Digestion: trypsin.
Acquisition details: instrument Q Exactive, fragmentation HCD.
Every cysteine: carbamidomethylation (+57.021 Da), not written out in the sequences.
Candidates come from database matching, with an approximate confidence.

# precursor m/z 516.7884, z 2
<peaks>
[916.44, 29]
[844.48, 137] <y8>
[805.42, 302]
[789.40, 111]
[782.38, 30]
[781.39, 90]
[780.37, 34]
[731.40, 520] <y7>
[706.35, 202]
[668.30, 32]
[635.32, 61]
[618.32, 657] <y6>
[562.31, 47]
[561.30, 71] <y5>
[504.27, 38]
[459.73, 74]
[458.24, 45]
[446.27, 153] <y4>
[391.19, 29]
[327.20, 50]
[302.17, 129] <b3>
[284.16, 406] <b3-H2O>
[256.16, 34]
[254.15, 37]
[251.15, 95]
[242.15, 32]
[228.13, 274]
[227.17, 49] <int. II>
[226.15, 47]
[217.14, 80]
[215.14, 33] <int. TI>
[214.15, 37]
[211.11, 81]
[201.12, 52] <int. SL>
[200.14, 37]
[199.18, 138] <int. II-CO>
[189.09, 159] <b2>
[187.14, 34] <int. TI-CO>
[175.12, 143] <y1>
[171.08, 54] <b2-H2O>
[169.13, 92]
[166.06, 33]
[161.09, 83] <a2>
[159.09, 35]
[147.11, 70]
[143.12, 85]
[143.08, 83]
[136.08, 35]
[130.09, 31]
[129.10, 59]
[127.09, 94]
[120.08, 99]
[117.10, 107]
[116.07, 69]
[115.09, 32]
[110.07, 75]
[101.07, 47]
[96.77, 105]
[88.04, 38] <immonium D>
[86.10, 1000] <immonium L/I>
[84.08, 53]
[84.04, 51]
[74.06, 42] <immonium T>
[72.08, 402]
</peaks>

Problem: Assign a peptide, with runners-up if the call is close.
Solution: STIIGDSLAR
P(correct): 0.99

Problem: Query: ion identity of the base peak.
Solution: m/z 86.10 represents immonium L/I, namely the immonium ion of leucine or isoleucine.

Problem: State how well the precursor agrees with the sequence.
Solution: Theoretical m/z = 516.7878, thus error = +1.1 ppm.

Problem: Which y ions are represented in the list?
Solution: y1, y4, y5, y6, y7 and y8.